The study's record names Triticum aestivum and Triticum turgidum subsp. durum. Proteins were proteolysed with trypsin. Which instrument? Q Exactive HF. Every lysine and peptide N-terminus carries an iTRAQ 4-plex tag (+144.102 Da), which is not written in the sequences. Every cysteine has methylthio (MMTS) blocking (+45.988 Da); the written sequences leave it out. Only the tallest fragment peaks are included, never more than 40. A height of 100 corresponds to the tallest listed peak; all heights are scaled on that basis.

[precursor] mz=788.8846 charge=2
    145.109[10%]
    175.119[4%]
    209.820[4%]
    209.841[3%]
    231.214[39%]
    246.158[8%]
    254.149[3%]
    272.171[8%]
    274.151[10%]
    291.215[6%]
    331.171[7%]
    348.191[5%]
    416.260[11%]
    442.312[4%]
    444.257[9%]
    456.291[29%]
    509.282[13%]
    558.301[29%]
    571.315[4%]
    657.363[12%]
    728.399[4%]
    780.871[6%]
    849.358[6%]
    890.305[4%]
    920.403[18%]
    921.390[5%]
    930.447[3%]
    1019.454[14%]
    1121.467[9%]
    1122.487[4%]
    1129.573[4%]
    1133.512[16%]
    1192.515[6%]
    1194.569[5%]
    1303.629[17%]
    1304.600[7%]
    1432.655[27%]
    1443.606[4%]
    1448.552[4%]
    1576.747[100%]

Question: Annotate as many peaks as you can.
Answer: 145.109 [whole tag]; 175.119 [y1]; 246.158 [a1]; 272.171 [y2]; 274.151 [b1]; 331.171 [b2]; 416.260 [a3]; 444.257 [b3]; 456.291 [y4]; 558.301 [b4]; 571.315 [y5]; 657.363 [b5]; 728.399 [b6]; 849.358 [y7]; 920.403 [y8]; 1019.454 [y9]; 1121.467 [b9]; 1133.512 [y10]; 1192.515 [b10]; 1303.629 [y12]; 1576.747 [parent]

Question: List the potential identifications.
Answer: {"EGLNVACEN[+0.9840]ALPR": "very high, 99%"}

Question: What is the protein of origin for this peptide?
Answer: Beta-amylase (TRITD_4Bv1G206310, A0A9R0TID2, Triticum turgidum), residues 372 to 384; the same sequence is also encoded elsewhere (other genes: 2).

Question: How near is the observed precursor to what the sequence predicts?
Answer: Theoretical m/z 788.8826; mass error +2.5 ppm.

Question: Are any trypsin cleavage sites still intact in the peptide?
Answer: Missed sites: 0.